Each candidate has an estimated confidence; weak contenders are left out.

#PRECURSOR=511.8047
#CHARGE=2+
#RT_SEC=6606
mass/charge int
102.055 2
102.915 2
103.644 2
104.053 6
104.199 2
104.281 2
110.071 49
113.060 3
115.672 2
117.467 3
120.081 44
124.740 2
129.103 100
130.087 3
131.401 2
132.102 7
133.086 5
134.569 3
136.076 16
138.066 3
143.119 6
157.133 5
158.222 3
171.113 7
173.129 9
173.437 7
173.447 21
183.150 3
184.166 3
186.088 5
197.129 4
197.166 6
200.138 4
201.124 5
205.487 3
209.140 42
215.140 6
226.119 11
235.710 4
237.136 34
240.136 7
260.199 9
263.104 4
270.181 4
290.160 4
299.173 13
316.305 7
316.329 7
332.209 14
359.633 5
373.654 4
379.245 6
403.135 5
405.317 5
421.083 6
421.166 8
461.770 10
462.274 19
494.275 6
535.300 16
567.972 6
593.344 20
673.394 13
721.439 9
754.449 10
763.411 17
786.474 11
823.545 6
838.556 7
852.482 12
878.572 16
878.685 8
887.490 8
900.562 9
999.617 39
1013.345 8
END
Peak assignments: 110.071 = imm H; 132.102 = y1; 209.140 = a2; 237.136 = b2; 260.199 = y2; 270.181 = int VIG; 299.173 = int IGQ; 332.209 = b3-H2O; 535.300 = b5; 673.394 = y6; 763.411 = b7; 786.474 = y7
Peptide call: HVIGQLDKL
Estimated confidence: probable
Calculated monoisotopic mass: 1021.5920 Da
Mass error: +2.8 ppm
Share of listed intensity explained: 29%
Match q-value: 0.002
Taxon: Homo sapiens
Observed mass: 1021.595 Da

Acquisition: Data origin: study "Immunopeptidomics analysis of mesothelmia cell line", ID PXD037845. The specimen is from Homo sapiens. Undigested sample; no protease applied. The instrument was Orbitrap Fusion.